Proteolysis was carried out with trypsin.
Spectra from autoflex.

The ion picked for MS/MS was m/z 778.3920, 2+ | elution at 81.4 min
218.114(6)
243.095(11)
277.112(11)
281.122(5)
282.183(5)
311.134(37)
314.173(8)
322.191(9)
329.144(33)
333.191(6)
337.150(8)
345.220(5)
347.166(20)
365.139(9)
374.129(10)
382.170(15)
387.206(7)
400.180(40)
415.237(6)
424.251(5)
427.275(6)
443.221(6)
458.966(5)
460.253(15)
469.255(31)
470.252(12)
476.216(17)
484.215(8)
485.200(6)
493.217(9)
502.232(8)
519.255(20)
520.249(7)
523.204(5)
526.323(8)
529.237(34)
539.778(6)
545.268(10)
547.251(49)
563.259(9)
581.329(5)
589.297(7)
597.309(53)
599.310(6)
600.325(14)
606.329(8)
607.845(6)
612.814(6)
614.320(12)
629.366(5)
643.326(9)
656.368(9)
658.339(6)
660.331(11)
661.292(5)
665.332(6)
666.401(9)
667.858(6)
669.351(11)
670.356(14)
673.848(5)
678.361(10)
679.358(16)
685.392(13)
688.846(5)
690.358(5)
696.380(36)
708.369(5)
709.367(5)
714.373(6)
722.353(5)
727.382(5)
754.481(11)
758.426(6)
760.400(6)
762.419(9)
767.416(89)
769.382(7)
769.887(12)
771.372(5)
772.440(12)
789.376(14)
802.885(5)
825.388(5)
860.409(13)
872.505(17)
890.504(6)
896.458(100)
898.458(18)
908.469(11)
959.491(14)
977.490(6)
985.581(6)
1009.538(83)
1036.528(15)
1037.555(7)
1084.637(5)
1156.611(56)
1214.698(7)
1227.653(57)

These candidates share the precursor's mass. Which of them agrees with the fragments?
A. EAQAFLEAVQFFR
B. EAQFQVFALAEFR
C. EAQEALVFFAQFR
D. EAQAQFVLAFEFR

Answer: A

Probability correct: 99%
Peak annotations:
311.13,b3-H2O
322.19,y2
329.14,b3
382.17,b4-H2O
400.18,b4
460.25,int(QAFL)
469.26,y3
519.26,a5
529.24,b5-H2O
547.25,b5
597.31,y4
614.32,y10 2+
660.33,b6
669.35,y11-H2O 2+
678.36,y11 2+
679.36,y5-NH3
696.38,y5
767.42,y6
769.38,parent-H2O 2+
769.89,parent-NH3 2+
771.37,b7-H2O
789.38,b7
860.41,b8
896.46,y7
959.49,b9
1009.54,y8
1156.61,y9
1227.65,y10